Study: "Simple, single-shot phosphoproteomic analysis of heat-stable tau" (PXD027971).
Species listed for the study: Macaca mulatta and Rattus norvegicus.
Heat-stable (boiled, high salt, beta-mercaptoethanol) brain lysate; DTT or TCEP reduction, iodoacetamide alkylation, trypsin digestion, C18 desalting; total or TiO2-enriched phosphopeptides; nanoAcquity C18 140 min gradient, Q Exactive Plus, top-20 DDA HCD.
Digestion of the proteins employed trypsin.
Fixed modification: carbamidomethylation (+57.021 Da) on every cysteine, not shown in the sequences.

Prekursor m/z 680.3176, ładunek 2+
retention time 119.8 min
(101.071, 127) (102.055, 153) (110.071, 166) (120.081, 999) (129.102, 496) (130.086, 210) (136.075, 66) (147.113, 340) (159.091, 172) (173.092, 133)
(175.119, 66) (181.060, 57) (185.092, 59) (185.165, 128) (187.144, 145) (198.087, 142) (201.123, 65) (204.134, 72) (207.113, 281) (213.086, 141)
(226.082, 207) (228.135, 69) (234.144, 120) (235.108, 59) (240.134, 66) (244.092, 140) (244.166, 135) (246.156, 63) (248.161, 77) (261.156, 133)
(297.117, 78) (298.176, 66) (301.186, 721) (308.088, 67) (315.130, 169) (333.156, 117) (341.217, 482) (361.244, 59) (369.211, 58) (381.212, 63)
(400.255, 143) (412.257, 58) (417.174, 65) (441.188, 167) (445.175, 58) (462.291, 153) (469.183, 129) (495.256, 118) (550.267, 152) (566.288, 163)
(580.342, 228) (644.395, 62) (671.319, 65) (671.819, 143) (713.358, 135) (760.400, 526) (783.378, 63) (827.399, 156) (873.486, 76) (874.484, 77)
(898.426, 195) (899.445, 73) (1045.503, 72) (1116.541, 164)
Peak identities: 147.113: y1, 234.144: y2, 381.212: y3, 495.256: y4, 566.288: y5, 713.358: y6, 827.399: y7, 898.426: y8, 1045.503: y9, 1116.541: y10, 244.092: b2, 315.130: b3, 129.102: y1-H2O, 130.086: y1-NH3, 550.267: y10-NH3²⁺, 226.082: b2-H2O, 297.117: b3-H2O, 445.175: b4-NH3, 101.071: a1, 671.319: p-H2O²⁺, 333.156: FAN internal, 120.081: immonium F
Proposed sequence: QDAFANFANFSK
Est. probability: 99%
Close rivals: none
Modifications: none; Formula: C62H86N16O19; Theoretical neutral mass: 1358.6255 Da; Intensity explained: 43%; Bond coverage: 10 of 11; Neutral mass: 1358.621 Da; Residues the ladder does not order: Q1-D2